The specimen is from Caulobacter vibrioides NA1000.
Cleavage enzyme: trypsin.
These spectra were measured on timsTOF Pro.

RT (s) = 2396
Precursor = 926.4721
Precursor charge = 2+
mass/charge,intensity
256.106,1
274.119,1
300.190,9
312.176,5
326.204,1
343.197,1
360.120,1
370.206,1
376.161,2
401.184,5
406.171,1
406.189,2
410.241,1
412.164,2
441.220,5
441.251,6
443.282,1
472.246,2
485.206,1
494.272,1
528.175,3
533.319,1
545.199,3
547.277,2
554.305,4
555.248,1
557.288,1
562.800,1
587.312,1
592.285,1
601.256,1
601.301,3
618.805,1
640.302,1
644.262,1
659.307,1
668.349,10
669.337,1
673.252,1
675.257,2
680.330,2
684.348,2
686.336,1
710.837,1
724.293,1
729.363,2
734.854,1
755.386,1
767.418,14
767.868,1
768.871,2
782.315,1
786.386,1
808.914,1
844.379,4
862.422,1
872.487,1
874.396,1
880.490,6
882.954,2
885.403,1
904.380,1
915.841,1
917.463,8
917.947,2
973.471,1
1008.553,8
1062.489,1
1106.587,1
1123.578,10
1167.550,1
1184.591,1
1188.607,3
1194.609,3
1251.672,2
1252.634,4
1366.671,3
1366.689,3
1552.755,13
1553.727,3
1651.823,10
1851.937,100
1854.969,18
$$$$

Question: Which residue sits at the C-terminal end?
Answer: Arginine, written R.

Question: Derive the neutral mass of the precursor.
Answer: It is 1850.930 Da, since (m/z − 1.00728) × 2 gives that value.

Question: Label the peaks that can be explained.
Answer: 312.176 y2 +HR, 441.220 y3 +E, 554.305 y4 +L, 668.349 y5 +N, 767.418 y6 +V, 880.490 y7 +L, 1008.553 y8 +Q, 1123.578 y9 +D, 1194.609 y10 +A, 1366.671 y12 +DG, 1552.755 y13 +W, 1651.823 y14 +V, 882.954 y15++ +L, 300.190 b3 +SLV, 601.301 b5 +WD, 729.363 b7 +GA, 844.379 b8 +D, 1184.591 b11 +QLV, 767.868 y13-H2O++, 640.302 b6-H2O, 1167.550 b11-NH3, 917.463 precursor-H2O++, 917.947 precursor-NH3++, 1851.937 precursor, 401.184 int(VWD)

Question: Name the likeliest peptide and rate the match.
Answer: SLVWDGADQLVNLEHR
Posterior probability: 99%
Runners-up: -

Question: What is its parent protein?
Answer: DUF3089 domain-containing protein (CCNA_01500, A0A0H3C6S2), residues 258 to 273.

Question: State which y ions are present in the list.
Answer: y2, y3, y4, y5, y6, y7, y8, y9, y10, y12, y13, y14 and y15.

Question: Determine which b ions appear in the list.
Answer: b3, b5, b7, b8 and b11.